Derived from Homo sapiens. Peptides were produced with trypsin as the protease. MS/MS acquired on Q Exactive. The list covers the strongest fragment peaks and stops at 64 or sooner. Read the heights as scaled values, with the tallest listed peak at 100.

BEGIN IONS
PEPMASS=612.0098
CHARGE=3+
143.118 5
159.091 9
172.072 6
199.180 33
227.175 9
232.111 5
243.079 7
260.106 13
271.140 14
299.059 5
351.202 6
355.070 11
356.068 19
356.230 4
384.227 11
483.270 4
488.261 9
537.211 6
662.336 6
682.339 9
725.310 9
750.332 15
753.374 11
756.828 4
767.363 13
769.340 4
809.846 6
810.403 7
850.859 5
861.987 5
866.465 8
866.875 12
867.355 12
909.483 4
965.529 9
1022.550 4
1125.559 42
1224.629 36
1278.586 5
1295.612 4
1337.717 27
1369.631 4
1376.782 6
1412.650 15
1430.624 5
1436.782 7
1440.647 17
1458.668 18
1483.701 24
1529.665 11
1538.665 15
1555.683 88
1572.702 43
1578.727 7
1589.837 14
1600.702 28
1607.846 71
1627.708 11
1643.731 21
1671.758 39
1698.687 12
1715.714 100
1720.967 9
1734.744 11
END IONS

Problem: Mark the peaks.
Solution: y14 at 1607.85, y9 at 1125.56, y10 at 1224.63, a2 at 199.18, y11 at 1337.72, int. GNV at 271.14, int. LGNV at 384.23, y6 at 753.37, y5 at 682.34, b2 at 227.18, y8 at 965.53, y4 at 488.26, y7 at 866.47, y12 at 1436.78, y3 at 351.20, y8^2+ at 483.27

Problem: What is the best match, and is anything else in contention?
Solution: LLGNVLVC[Carbamidomethyl]VLAH[Carbamidomethyl]HFGK
Match confidence: 0.85

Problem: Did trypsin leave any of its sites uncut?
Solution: None were missed.